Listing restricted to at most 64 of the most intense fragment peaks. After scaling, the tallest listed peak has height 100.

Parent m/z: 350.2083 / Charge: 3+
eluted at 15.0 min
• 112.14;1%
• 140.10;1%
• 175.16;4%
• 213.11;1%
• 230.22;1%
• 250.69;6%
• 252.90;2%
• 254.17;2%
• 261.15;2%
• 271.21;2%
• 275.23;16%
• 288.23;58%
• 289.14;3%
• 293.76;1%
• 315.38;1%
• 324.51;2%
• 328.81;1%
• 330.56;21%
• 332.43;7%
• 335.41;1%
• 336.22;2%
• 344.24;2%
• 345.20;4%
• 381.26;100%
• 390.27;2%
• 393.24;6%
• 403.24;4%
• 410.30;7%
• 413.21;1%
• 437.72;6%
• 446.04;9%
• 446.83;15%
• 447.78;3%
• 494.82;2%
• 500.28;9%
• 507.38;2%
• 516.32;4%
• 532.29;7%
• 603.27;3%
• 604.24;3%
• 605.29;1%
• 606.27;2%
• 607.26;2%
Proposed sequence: [TMT6plex]-VGNNFLR [good, 95%]
Modifications: a TMT 6/10/11-plex tag on the N-terminus
Formula: C44[13C]4H78N13[15N]O12
Matched intensity: 63%
Cleavages seen: 4 of 6
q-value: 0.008
From protein: Integrator complex subunit 7 (INTS7, Q9NVH2)
Protein positions: 74-80
Measured neutral mass: 1047.603 Da
Stretches of unproven order: V1-G2, N4-F5
Annotation: 175.16 y1, 288.23 y2, 275.23 y4++, 332.43 y5++, 500.28 b3, 381.26 b5++, 437.72 b6++, 532.29 y4-NH3

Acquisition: Sample: Homo sapiens. Recorded for this sample: run type: fraction series; strain: Jurkat; material: cells; health: T-cell acute lymphoblastic leukemia cell line; time: 4 hours; tmt channels: vehicle (DMSO) x3, ALV1 1 µM, ALV2 1 µM; fraction: 3. Digestion: trypsin. Instrument: Orbitrap Fusion Lumos; fragmentation: CID. Expect fragment mass errors of up to 0.5 m/z.